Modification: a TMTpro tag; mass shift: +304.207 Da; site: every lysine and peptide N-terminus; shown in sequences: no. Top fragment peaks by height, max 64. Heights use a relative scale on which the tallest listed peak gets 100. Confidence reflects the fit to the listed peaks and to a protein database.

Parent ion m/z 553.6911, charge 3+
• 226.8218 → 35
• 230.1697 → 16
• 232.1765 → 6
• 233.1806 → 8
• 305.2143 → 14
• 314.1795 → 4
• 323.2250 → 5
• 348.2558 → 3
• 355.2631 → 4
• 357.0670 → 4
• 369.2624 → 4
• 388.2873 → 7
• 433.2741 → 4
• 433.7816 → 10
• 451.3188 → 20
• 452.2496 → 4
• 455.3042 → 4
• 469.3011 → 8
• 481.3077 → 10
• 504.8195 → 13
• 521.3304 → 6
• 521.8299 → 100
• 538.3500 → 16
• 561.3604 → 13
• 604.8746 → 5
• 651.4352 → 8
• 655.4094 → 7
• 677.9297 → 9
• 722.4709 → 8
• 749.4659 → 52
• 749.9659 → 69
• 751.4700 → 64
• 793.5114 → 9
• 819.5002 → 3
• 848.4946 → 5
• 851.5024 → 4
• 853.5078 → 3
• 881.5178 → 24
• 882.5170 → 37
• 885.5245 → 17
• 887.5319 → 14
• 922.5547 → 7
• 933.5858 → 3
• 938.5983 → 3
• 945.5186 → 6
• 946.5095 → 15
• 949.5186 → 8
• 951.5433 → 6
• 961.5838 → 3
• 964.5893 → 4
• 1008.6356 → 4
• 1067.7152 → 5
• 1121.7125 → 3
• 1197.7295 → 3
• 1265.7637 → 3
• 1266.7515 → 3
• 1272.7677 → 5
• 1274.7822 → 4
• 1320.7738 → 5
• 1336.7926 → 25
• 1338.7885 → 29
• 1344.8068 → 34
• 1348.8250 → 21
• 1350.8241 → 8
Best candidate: KEAALSK (confident)
PTMs: only the fixed ones
Mass error: -2.0 ppm
From protein: DUF2796 domain-containing protein (Bd1110, Q6MNX0)
Species: Bdellovibrio bacteriovorus
Observed mass: 1658.051 Da
Order not shown by the fragments: none
Ions assigned:
• 226.8218 → 35 n/a
• 230.1697 → 16 n/a
• 232.1765 → 6 n/a
• 233.1806 → 8 n/a
• 305.2143 → 14 tag ion
• 314.1795 → 4 n/a
• 323.2250 → 5 n/a
• 348.2558 → 3 n/a
• 355.2631 → 4 n/a
• 357.0670 → 4 n/a
• 369.2624 → 4 b1^2+
• 388.2873 → 7 n/a
• 433.2741 → 4 n/a
• 433.7816 → 10 b2^2+
• 451.3188 → 20 y1
• 452.2496 → 4 n/a
• 455.3042 → 4 n/a
• 469.3011 → 8 b3^2+
• 481.3077 → 10 n/a
• 504.8195 → 13 b4^2+
• 521.3304 → 6 n/a
• 521.8299 → 100 n/a
• 538.3500 → 16 y2
• 561.3604 → 13 b5^2+
• 604.8746 → 5 b6^2+
• 651.4352 → 8 y3
• 655.4094 → 7 n/a
• 677.9297 → 9 n/a
• 722.4709 → 8 y4
• 749.4659 → 52 n/a
• 749.9659 → 69 n/a
• 751.4700 → 64 n/a
• 793.5114 → 9 y5
• 819.5002 → 3 n/a
• 848.4946 → 5 n/a
• 851.5024 → 4 n/a
• 853.5078 → 3 n/a
• 881.5178 → 24 n/a
• 882.5170 → 37 n/a
• 885.5245 → 17 n/a
• 887.5319 → 14 n/a
• 922.5547 → 7 y6
• 933.5858 → 3 n/a
• 938.5983 → 3 n/a
• 945.5186 → 6 n/a
• 946.5095 → 15 n/a
• 949.5186 → 8 n/a
• 951.5433 → 6 n/a
• 961.5838 → 3 n/a
• 964.5893 → 4 n/a
• 1008.6356 → 4 b4
• 1067.7152 → 5 n/a
• 1121.7125 → 3 b5
• 1197.7295 → 3 n/a
• 1265.7637 → 3 n/a
• 1266.7515 → 3 n/a
• 1272.7677 → 5 n/a
• 1274.7822 → 4 n/a
• 1320.7738 → 5 n/a
• 1336.7926 → 25 n/a
• 1338.7885 → 29 n/a
• 1344.8068 → 34 n/a
• 1348.8250 → 21 n/a
• 1350.8241 → 8 n/a

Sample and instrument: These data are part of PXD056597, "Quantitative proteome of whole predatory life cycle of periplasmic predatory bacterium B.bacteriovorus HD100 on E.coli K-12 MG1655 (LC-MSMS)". Biological source: Bdellovibrio bacteriovorus HD100. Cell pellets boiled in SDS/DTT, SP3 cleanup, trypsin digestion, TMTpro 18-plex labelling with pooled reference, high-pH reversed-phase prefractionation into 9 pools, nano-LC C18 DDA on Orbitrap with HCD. Protease used: trypsin. Instrument for these spectra: Orbitrap Fusion Lumos.